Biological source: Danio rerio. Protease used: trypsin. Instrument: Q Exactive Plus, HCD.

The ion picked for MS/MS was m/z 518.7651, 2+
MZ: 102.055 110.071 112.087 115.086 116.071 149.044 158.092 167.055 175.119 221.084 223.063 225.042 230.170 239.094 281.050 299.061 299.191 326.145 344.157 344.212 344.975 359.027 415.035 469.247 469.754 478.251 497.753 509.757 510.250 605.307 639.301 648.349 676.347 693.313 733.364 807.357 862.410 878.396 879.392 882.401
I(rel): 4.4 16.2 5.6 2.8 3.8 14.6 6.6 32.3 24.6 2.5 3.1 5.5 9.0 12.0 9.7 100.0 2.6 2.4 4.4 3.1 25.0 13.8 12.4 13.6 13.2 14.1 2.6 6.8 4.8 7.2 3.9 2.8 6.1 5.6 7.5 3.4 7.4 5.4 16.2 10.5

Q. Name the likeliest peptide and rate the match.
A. [TMT6plex]-NSSSAGER
Confidence in the match: secure

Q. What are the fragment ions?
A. imm E 102.055, imm R-NH3 112.087, y1-NH3 158.092, y1 175.119, intact tag 230.170, y3-NH3 344.157, b1 344.212, precursor-H2O++ 509.757, precursor-NH3++ 510.250, b4 605.307, a5 648.349, b5 676.347, y7 693.313, b6 733.364, b7 862.410

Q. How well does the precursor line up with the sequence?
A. Error +0.8 ppm vs. calculated m/z 518.7647.

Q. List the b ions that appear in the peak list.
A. b1, b4, b5, b6 and b7.

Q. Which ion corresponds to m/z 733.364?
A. The m/z 733.364 peak is b6, meaning the first 6 residues (NSSSAG), charge 1+.